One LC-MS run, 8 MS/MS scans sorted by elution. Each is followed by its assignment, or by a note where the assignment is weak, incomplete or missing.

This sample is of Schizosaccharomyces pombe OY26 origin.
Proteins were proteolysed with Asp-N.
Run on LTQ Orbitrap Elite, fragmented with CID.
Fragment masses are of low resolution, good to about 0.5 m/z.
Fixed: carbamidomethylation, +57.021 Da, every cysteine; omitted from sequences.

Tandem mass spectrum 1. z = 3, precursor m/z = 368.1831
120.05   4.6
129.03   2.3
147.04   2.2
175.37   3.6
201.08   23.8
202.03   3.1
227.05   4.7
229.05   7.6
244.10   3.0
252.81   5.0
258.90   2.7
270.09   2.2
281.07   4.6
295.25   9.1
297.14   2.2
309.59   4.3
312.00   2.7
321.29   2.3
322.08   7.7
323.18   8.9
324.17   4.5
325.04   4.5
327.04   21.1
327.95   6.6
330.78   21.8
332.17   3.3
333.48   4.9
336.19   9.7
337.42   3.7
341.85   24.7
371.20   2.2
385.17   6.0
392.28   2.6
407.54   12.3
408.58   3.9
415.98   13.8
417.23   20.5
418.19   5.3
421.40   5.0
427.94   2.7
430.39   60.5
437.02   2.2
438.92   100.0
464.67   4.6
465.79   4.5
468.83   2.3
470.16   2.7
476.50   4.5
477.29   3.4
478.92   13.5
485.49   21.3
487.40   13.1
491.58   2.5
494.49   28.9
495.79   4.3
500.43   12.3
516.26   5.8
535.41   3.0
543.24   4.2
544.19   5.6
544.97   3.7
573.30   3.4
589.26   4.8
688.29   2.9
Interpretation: unknown
Precursor neutral mass: 1101.527 Da

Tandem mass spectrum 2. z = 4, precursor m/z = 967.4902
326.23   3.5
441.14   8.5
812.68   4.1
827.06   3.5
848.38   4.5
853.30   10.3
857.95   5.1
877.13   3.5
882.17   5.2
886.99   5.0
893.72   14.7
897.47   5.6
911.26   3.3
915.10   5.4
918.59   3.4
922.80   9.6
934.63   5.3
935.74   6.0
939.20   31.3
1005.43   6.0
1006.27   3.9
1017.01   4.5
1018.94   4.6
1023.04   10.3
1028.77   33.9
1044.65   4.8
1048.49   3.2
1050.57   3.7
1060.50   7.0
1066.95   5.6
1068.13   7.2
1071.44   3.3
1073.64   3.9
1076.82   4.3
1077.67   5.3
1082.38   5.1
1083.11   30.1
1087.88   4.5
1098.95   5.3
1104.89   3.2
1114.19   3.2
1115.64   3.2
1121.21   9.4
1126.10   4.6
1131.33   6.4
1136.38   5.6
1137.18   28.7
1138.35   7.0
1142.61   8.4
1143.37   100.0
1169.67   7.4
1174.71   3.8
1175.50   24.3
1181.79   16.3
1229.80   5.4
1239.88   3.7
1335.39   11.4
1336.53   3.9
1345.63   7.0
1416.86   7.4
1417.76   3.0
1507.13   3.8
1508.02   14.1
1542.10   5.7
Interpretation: DPLDPTSKPGQIVCEARKRKGLKENVPDYTEYY, 90%
PTMs: only the fixed ones
Calculated monoisotopic mass: 3865.9309 Da
Protein match: Elongation factor 2 (eft201, O14460)
Protein's organism: Schizosaccharomyces pombe
Precursor neutral mass: 3865.932 Da
Peak identities: b_3 = 326.23; b_4 = 441.14; y_6 = 853.30; y_18^2 = 1115.64; y_29-H2O^3 = 1137.18; y_29^3 = 1143.37; b_27^2 = 1508.02

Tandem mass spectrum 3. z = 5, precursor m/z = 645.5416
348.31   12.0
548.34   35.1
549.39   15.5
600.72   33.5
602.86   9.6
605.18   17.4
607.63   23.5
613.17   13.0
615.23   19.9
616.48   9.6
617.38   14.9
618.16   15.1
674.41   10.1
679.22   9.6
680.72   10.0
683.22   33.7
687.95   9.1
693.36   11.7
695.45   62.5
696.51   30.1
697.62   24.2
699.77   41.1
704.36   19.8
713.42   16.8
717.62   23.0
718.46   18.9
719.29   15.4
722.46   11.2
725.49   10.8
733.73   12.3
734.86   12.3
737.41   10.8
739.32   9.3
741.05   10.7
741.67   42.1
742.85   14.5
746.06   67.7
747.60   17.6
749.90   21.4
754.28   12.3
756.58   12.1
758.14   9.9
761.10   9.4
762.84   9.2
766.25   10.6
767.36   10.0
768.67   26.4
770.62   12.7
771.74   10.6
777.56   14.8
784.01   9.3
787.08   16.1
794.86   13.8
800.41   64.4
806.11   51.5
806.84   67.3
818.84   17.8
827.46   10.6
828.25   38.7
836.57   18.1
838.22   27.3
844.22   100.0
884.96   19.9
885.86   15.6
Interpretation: DELVEVKGSERKAVFKNLNDGSLFERPF, 90%
PTMs: none
Calculated monoisotopic mass: 3222.6673 Da
Protein match: Sulfide:quinone oxidoreductase, mitochondrial (hmt2, O94284)
Protein's organism: Schizosaccharomyces pombe
Precursor neutral mass: 3222.672 Da
Peak identities: y_4 = 548.34; y_4+i = 549.39; y_5 = 695.45; y_5+i = 696.51; b_22^3 = 806.11; b_15^2 or b_23^3 = 844.22

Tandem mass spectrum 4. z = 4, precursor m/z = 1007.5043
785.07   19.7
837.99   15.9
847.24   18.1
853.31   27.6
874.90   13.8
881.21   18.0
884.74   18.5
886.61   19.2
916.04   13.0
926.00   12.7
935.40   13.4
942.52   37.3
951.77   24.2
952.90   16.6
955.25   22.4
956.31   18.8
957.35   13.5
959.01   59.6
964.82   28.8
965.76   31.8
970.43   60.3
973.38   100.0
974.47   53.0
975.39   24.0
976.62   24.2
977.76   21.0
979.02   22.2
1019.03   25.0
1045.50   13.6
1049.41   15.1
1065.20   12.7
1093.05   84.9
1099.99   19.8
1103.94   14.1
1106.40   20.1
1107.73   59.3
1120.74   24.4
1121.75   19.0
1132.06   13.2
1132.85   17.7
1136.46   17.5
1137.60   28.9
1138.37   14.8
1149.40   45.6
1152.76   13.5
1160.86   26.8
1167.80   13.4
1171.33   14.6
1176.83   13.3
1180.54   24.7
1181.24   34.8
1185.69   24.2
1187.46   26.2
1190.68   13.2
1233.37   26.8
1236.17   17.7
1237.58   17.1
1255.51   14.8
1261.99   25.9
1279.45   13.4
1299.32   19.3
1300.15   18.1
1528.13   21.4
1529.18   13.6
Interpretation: DCIKKFVEEVHPGKSQNLEIGFTFSYPCVQRSIN, 85%; or none of these, 15%
PTMs: only the fixed ones
Calculated monoisotopic mass: 4025.9768 Da
Protein match: Hexokinase-1 (hxk1, Q09756)
Protein's organism: Schizosaccharomyces pombe
Precursor neutral mass: 4025.988 Da
Peak identities: y_8 = 973.38; y_8+i = 974.47; y_9 = 1136.46; b_9 = 1149.40; b_20^2 = 1176.83; y_20^2 or b_30^3 = 1180.54

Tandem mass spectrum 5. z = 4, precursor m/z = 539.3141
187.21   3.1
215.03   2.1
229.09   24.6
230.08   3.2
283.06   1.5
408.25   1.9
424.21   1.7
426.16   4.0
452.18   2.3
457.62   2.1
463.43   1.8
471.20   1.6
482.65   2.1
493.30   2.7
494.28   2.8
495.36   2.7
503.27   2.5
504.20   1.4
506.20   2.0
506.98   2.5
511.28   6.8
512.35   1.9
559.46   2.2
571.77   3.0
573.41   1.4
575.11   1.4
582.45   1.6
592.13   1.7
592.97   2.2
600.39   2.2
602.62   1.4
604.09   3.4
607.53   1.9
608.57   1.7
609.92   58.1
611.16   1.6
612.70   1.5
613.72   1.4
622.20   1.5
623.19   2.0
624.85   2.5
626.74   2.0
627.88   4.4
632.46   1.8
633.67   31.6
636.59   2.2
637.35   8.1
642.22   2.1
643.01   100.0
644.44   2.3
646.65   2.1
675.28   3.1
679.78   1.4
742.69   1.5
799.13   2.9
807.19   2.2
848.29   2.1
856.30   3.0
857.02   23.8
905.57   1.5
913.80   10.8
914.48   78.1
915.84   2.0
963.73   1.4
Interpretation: DVDLKGKNVLIRVDFNVPL, 95%
PTMs: none
Calculated monoisotopic mass: 2153.2208 Da
Protein match: Phosphoglycerate kinase (pgk1, O60101)
Protein's organism: Schizosaccharomyces pombe
Precursor neutral mass: 2153.227 Da
Peak identities: a_2 = 187.21; b_2 = 215.03; y_2 = 229.09; b_16^3 = 609.92; y_11^2 = 643.01; b_16^2 = 914.48

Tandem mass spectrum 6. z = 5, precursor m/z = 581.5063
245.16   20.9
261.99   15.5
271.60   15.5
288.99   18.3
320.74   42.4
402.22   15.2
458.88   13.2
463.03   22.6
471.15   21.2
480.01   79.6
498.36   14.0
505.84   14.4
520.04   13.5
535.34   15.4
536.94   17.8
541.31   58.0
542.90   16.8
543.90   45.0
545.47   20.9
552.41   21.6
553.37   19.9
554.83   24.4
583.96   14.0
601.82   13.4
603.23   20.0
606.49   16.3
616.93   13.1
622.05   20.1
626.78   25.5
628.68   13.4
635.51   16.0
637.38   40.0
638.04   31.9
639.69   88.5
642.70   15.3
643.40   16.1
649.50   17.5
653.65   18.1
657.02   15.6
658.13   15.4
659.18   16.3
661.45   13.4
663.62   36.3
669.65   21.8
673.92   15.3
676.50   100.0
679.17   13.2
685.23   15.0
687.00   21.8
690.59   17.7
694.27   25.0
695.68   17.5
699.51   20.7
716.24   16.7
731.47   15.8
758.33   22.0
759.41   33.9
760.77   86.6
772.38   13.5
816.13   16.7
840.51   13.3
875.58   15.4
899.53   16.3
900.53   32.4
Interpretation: DSFFKCIQKAYEILSDPVRRRQF, 90%
PTMs: only the fixed ones
Calculated monoisotopic mass: 2902.4912 Da
Protein match: Zuotin (zuo1, Q9Y7I8)
Protein's organism: Schizosaccharomyces pombe
Precursor neutral mass: 2902.495 Da
Peak identities: y_7^2 = 480.01; y_4 = 606.49; y_10^2 = 637.38; y_12^2 = 758.33; b_12^2 = 759.41; y_18^3 = 760.77; b_13^2 = 816.13; y_14^2 = 875.58

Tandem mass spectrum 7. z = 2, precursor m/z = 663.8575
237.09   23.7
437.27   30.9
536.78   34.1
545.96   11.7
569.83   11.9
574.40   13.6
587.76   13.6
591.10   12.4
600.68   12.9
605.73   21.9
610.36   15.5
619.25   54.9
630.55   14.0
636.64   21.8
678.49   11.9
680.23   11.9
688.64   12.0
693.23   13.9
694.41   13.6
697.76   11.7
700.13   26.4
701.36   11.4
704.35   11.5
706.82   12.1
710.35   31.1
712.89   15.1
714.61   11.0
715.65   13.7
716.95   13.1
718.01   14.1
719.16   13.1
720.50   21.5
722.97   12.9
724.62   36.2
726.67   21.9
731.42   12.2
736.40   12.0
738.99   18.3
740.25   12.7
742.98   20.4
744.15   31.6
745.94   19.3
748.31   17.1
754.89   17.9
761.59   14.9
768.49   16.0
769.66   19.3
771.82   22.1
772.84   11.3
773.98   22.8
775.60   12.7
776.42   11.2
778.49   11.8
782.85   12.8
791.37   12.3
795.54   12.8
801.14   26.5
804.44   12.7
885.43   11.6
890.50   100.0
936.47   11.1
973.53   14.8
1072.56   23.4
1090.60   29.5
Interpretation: DAPVHSIAVSLFA, 80%; or none of these, 20%
Precursor neutral mass: 1325.700 Da
Peak identities: y_2 = 237.09; y_4 = 437.27; b_12^2 = 619.25; y_7 = 720.50; b_8 = 791.37; b_9 = 890.50; b_11-H2O = 1072.56; b_11 = 1090.60

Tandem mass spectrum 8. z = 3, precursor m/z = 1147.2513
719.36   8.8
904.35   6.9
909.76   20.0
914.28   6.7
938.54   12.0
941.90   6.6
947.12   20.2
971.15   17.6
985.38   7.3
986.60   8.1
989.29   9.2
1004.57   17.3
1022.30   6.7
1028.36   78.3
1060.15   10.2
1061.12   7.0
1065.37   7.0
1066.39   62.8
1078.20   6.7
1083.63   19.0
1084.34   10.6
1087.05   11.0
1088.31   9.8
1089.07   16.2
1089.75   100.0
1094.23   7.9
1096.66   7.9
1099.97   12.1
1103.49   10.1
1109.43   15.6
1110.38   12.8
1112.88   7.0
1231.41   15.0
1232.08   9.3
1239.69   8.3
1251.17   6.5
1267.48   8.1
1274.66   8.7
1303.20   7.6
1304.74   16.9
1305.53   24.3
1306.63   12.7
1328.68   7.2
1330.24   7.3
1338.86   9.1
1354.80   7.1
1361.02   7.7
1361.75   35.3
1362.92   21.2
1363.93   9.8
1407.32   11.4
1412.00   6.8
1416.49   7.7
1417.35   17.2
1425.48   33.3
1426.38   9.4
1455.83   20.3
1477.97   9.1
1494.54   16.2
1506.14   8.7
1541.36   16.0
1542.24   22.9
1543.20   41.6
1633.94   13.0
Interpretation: [Acetyl]-SLNPHQIFNESGIQERGENARLSSFVGAIAVG, 90%
PTMs: acetylation on the N-terminus
Calculated monoisotopic mass: 3438.7280 Da
Protein match: Probable T-complex protein 1 subunit beta (cct2, Q10147)
Protein's organism: Schizosaccharomyces pombe
Precursor neutral mass: 3438.732 Da
Peak identities: b_6 = 719.36; b_16^2 = 947.12; b_26^3 = 985.38; y_21^2 = 1066.39; y_24^2 = 1231.41; b_22^2 = 1267.48; y_25^2 = 1304.74; y_14 = 1361.75; y_14+i = 1362.92; y_27^2 = 1425.48; b_27^2 = 1506.14; b_28^2 = 1541.36; y_29^2 = 1542.24